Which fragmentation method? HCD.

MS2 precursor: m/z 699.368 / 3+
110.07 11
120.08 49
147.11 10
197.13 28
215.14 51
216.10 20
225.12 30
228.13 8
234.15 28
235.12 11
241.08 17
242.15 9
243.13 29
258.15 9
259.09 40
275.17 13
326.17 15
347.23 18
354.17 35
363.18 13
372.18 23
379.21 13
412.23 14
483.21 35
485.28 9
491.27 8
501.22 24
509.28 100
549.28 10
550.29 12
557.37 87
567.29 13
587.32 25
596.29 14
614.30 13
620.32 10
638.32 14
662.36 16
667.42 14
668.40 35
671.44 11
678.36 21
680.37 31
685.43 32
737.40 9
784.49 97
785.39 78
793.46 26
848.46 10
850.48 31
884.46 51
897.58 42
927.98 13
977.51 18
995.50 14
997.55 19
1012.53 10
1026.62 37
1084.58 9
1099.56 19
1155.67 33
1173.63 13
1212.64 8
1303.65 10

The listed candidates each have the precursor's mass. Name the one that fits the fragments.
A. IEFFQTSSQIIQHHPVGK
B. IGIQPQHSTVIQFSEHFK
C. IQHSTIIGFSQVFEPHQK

The answer is C.

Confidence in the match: 0.99
Peaks accounted for: 110.07 is Imm-H; 120.08 is Imm-F; 147.11 is y1; 197.13 is int. TI-H2O; 215.14 is int. TI; 216.10 is int. SQ; 225.12 is b2-NH3; 228.13 is int. QV; 235.12 is int. PH; 242.15 is b2; 258.15 is y2-NH3; 275.17 is y2; 363.18 is int. PHQ; 379.21 is b3; 412.23 is y3; 491.27 is y4-H2O; 509.28 is y4; 549.28 is b5-H2O; 550.29 is y9²⁺; 567.29 is b5; 620.32 is y5-H2O; 638.32 is y5; 662.36 is b6-H2O; 680.37 is b6; 785.39 is y6; 793.46 is b7; 850.48 is b8; 884.46 is y7; 927.98 is y16²⁺; 995.50 is y8-NH3; 997.55 is b9; 1012.53 is y8; 1084.58 is b10; 1099.56 is y9; 1212.64 is b11; 1303.65 is y11